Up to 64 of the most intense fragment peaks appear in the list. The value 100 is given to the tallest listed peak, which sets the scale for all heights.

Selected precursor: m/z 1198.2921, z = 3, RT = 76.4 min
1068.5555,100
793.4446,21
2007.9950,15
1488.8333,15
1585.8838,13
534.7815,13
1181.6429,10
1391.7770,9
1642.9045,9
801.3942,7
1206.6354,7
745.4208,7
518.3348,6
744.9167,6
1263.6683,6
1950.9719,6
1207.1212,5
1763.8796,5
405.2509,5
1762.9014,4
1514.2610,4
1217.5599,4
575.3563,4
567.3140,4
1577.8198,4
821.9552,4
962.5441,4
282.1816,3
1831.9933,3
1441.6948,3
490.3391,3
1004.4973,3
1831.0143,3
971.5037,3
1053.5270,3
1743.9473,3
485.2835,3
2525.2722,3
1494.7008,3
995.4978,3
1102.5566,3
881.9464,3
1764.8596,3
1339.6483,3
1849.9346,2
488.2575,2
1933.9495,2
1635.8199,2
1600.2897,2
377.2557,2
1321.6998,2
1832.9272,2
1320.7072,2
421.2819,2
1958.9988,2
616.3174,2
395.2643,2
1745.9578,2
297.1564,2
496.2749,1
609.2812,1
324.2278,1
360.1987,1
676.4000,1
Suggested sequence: APLLGDGPR(+14.02)APFNQEGQSTGPPPLIPGLGQQGAQGR
Match confidence: 85%
Monoisotopic mass: 3591.8546 Da; Error: -0.0 ppm; Bonds covered: 19 of 35; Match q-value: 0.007; Organism: Mus musculus; Order not fixed by the main ion series: A1-L3, G5-D6, G7-A10, P11-N13, Q14-E15, G16-Q17, P23-L24, G27-L28, G29-Q30, G32-A33, Q34-R36
Peaks accounted for: b3 (282.1816) | PLL internal (324.2278) | y3 (360.1987) | b4-H2O (377.2557) | b4 (395.2643) | PPPL internal (405.2509) | PPLI internal (421.2819) | y5 (488.2575) | PLLGD internal (496.2749) | PPPLI internal (518.3348) | y11^2 (534.7815) | b6 (567.3140) | PPLIPG internal (575.3563) | y6 (616.3174) | y15^2 (744.9167) | y15^2 isotope (745.4208) | y16^2 (793.4446) | y8 (801.3942) | y17^2 (821.9552) | b17^2 (881.9464) | b10 (962.5441) | y10 (971.5037) | b20-H2O^2 (995.4978) | b20^2 (1004.4973) | y11 (1068.5555) | y12 (1181.6429) | b13 (1320.7072) | b13 isotope (1321.6998) | y14 (1391.7770) | y15 (1488.8333) | b15 (1577.8198) | y16 (1585.8838) | y17 (1642.9045) | y18 (1743.9473) | b17 (1762.9014) | b18 (1849.9346) | b19-NH3 (1933.9495) | b19 (1950.9719) | b20 (2007.9950)

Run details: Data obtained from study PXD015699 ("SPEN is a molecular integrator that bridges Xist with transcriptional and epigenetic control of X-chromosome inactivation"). The sample was prepared from Mus musculus. Sample conditions: material: nuclear extract; extract: GFP-trap immunoprecipitate. Cleavage enzyme: trypsin. Precursors were fragmented using HCD; instrument: Q Exactive HF-X.